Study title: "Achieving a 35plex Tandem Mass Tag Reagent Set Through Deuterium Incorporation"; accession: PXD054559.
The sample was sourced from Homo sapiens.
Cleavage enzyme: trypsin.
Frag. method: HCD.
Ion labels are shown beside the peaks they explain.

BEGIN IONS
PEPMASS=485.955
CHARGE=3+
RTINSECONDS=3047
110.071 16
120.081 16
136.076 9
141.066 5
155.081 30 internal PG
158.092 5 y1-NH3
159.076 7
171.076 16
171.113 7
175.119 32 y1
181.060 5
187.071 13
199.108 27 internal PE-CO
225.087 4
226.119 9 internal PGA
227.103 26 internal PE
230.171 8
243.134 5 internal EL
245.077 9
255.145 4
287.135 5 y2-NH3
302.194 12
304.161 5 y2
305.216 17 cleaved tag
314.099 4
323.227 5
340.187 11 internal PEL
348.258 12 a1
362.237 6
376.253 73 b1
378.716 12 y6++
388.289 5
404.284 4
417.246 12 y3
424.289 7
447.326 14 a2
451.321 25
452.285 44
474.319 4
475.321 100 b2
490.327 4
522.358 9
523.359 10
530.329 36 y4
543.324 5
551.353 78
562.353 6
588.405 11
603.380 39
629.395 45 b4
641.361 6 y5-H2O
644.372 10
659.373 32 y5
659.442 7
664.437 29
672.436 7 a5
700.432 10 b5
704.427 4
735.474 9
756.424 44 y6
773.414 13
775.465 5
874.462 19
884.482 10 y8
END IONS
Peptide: [TMTpro]-AVPGAPELLER (confidence 99%)
Monoisotopic mass: 1454.8418 Da; Backbone bonds with an ion: 10 of 10; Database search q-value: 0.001; Organism: Homo sapiens; Order taken from the database: none